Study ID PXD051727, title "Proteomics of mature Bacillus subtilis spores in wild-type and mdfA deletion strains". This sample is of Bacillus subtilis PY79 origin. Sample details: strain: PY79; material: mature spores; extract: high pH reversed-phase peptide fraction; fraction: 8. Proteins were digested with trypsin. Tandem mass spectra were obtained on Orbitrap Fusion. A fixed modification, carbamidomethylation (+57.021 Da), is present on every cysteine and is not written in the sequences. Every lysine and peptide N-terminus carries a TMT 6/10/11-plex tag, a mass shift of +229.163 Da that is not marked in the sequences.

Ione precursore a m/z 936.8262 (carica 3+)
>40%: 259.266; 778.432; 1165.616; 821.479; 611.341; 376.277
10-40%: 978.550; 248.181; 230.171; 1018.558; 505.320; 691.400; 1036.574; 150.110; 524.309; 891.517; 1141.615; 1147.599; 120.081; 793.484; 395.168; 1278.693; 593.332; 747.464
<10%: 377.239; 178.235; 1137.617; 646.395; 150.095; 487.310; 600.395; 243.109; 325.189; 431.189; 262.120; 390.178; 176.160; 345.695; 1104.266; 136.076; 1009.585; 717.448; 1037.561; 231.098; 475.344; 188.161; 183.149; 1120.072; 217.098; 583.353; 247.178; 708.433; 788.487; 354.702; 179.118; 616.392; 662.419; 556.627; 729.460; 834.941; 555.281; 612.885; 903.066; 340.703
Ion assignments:
376.277 → y1 +K
505.320 → y2 +E
691.400 → y3 +W
778.432 → y4 +S
891.517 → y5 +I
978.550 → y6 +S
1141.615 → y7 +Y
377.239 → b1 +F
524.309 → b2 +F
611.341 → b3 +S
821.479 → b5 +PI
1036.574 → b7 +NT
1165.616 → b8 +E
1278.693 → b9 +I
487.310 → y2-H2O
593.332 → b3-H2O
1018.558 → b7-H2O
1147.599 → b8-H2O
793.484 → a5
1137.617 → a8
231.098 → TE internal
243.109 → NQ internal
262.120 → FN internal
325.189 → PIN internal
390.178 → FNQ internal
555.281 → PINTE internal
120.081 → immonium F
136.076 → immonium Y
230.171 → whole tag
Leading candidate: FFSPINTEIFNQYSISWEK
Posterior probability: 99%
Alternative assignments: n/a
PTMs: only the fixed ones
Molecular formula: C128[13C]8H196N26[15N]2O36
Calculated mass: 2807.4576 Da
Precursor error: -0.3 ppm
Matched intensity: 69%
Cleavages seen: 14 of 18
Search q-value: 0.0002
Protein's organism: Bacillus subtilis
Neutral mass: 2807.457 Da